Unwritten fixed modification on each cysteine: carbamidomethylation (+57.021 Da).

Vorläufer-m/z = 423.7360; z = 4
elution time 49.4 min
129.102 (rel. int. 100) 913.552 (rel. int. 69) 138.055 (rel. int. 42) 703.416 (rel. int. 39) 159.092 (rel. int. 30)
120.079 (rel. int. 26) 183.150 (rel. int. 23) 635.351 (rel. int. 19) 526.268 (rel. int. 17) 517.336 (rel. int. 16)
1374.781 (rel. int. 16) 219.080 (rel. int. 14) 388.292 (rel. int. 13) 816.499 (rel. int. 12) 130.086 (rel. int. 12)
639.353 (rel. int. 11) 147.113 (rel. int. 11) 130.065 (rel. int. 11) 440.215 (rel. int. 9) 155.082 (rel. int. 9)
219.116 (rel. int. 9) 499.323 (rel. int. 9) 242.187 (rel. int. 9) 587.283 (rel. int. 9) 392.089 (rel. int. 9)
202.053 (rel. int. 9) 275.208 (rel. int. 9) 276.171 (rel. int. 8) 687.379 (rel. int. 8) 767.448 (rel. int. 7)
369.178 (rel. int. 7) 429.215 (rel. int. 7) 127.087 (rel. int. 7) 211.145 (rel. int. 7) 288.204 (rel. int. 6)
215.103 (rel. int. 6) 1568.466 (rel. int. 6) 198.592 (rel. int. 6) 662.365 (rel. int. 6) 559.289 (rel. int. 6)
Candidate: AM(+15.99)VDAFKPIWELKK
Confidence: 99%
Monoisotopic mass: 1690.9116 Da
Precursor mass error: +1.9 ppm
Matched intensity: 78%
Bond coverage: 9 of 13
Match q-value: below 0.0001
Observed mass: 1690.915 Da
Explained peaks: immonium F (120.08), y1-H2O+ (129.10), y1-NH3+ (130.09), y1+ (147.11), b2-CH4SO+ (155.08), immonium W (159.09), internal PI-CO (183.15), internal PI (211.15), internal VD (215.10), b2+ (219.08), internal LK (242.19), y2+ (275.21), internal FK (276.17), b4-CH4SO+ (369.18), y3+ (388.29), internal IWE (429.22), b5-CH4SO+ (440.22), y4-H2O+ (499.32), y4+ (517.34), internal PIWE (526.27), b6-CH4SO+ (587.28), internal PIWEL (639.35), y5+ (703.42), internal PIWELK (767.45), y6+ (816.50), y7+ (913.55), y11+ (1374.78)

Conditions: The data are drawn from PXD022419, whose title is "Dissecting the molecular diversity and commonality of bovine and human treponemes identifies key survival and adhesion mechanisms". The protease used was trypsin. For these measurements the instrument was Q Exactive.